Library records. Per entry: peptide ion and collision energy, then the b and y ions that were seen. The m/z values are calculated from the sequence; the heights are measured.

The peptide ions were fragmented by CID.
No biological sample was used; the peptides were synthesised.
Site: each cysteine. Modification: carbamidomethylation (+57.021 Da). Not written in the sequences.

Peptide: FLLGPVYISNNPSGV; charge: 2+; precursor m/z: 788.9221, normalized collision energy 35
  261.16(5) (b2)
  262.14(1) (y3)
  359.19(16) (y4)
  374.24(9) (b3)
  431.27(2) (b4)
  473.24(5) (y5)
  528.32(1) (b5)
  587.28(4) (y6)
  627.39(28) (b6)
  674.31(91) (y7)
  790.45(1) (b7)
  903.53(100) (b8)
  950.46(30) (y9)
  990.57(5) (b9)
  1049.53(1) (y10)
  1104.61(5) (b10)
  1146.58(4) (y11)
  1203.60(29) (y12)
  1218.65(19) (b11)
  1315.70(1) (b12)
  1316.68(1) (y13)
  1402.74(1) (b13)
  1429.77(1) (y14)
  1459.76(1) (b14)

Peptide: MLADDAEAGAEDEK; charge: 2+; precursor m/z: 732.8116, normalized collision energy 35
  245.13(13) (b2)
  276.16(6) (y2)
  316.17(11) (b3)
  360.16(1) (y7++)
  391.18(11) (y3)
  431.20(16) (b4)
  460.20(1) (y9++)
  517.72(1) (y10++)
  520.22(23) (y4)
  546.22(19) (b5)
  575.23(1) (y11++)
  591.26(14) (y5)
  610.75(16) (y12++)
  617.26(14) (b6)
  648.28(76) (y6)
  667.29(12) (y13++)
  719.32(70) (y7)
  746.30(14) (b7)
  817.34(31) (b8)
  848.36(51) (y8)
  874.36(8) (b9)
  919.40(42) (y9)
  945.40(16) (b10)
  1034.43(29) (y10)
  1074.44(13) (b11)
  1149.45(44) (y11)
  1189.47(14) (b12)
  1220.49(100) (y12)
  1318.51(8) (b13)
  1333.58(4) (y13)

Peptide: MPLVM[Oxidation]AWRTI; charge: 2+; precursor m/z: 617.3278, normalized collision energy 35
  229.10(2) (b2)
  233.15(4) (y2)
  342.18(28) (b3)
  389.25(21) (y3)
  397.20(3) (y6++)
  441.25(14) (b4)
  446.74(2) (y7++)
  501.26(28) (b8++)
  503.28(5) (y8++)
  551.78(100) (b9++)
  551.81(100) (y9++)
  575.33(21) (y4)
  588.29(9) (b5)
  646.37(26) (y5)
  659.33(8) (b6)
  793.40(50) (y6)
  845.40(9) (b7)
  892.47(26) (y7)
  1001.51(8) (b8)
  1005.55(14) (y8)
  1102.55(9) (b9)
  1102.61(9) (y9)

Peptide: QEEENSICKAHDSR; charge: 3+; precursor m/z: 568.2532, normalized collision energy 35
  175.12(1) (y1)
  189.09(1) (y3++)
  258.11(3) (b2)
  262.15(55) (y2)
  293.14(1) (y5++)
  357.19(3) (y6++)
  377.18(4) (y3)
  387.15(1) (b3)
  514.24(9) (y4)
  516.19(1) (b4)
  559.74(1) (b9++)
  585.27(11) (y5)
  630.24(1) (b5)
  658.80(7) (y11++)
  663.79(1) (b11++)
  713.37(100) (y6)
  717.27(1) (b6)
  721.30(12) (b12++)
  723.33(14) (y12++)
  764.82(1) (b13++)
  787.85(2) (y13++)
  830.35(1) (b7)
  873.40(4) (y7)
  986.48(1) (y8)
  990.38(1) (b8)
  1073.52(1) (y9)
  1118.48(1) (b9)
  1187.56(1) (y10)
  1189.52(1) (b10)
  1326.57(1) (b11)

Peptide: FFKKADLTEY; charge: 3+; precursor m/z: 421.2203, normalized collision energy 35
  182.08(12) (y1)
  212.12(1) (b3++)
  276.17(1) (b4++)
  295.14(1) (b2)
  311.12(1) (y2)
  369.20(1) (b6++)
  412.17(5) (y3)
  425.74(1) (b7++)
  476.27(4) (b8++)
  484.26(1) (y8++)
  525.26(1) (y4)
  540.79(100) (b9++)
  551.33(1) (b4)
  557.79(1) (y9++)
  622.37(1) (b5)
  640.28(1) (y5)
  711.32(1) (y6)
  850.48(1) (b7)
  951.53(1) (b8)
  967.51(1) (y8)